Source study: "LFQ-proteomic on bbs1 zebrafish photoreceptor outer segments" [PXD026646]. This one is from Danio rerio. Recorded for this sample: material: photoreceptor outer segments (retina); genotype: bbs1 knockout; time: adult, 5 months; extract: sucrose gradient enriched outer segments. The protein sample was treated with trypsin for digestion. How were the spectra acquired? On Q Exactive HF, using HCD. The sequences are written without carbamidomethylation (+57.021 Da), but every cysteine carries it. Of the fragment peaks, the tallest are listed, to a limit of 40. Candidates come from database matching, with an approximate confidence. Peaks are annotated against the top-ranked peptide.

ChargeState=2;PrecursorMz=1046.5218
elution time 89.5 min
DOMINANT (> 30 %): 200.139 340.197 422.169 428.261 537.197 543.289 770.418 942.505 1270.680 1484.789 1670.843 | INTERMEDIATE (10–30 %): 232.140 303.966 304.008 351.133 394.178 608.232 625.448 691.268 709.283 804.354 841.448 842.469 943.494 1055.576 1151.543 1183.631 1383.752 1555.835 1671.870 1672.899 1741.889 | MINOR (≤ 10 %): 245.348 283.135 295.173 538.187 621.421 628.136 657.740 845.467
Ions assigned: none made
Call: none found